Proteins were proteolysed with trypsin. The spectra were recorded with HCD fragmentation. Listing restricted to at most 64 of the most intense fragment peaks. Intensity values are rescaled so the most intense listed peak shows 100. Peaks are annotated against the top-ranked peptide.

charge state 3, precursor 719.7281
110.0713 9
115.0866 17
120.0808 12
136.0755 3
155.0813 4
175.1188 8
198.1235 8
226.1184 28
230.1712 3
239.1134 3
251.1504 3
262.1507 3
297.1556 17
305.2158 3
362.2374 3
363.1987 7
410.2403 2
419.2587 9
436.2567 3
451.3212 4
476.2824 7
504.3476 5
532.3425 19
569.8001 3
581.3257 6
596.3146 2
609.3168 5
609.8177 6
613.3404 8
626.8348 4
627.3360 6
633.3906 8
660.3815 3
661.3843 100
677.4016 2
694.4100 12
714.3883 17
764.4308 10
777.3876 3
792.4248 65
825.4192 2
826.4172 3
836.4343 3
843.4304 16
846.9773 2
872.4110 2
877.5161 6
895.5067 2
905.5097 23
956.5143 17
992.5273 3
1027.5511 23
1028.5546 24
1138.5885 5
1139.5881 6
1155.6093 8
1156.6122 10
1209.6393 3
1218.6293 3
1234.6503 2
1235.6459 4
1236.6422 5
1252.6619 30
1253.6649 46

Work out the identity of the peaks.
- b4, 661.3843
- b5, 792.4248
- y11, 1252.6619
- internal PQ, 226.1184
- y9 13C, 1028.5546
- y9, 1027.5511
- b6, 905.5097
- b3, 532.3425
- internal PQA, 297.1556
- y6, 714.3883
- y8, 956.5143
- y7, 843.4304
- a5, 764.4308
- y10 13C, 1156.6122
- immonium H, 110.0713
- b2, 419.2587
- a4, 633.3906
- internal PQ-CO, 198.1235
- y5, 613.3404
- y10, 1155.6093
- y1, 175.1188
- y4, 476.2824
- y3, 363.1987
- a6, 877.5161
- y10-NH3 13C, 1139.5881
- y10-NH3, 1138.5885
- a3, 504.3476
- y11-NH3 13C, 1236.6422
- y11-NH3, 1235.6459
- y11 2+, 626.8348
- y10-NH3 2+, 569.8001
- whole tag, 305.2158
- y2, 262.1507
- internal HL, 251.1504
- b1, 362.2374
- internal TH, 239.1134
- internal LPQA, 410.2403
- y5-NH3, 596.3146
- y7-H2O, 825.4192
- y11-H2O, 1234.6503

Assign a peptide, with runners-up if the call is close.
[+304.2071]-GGLEMLPQALETHLTSR
Estimated confidence: 99%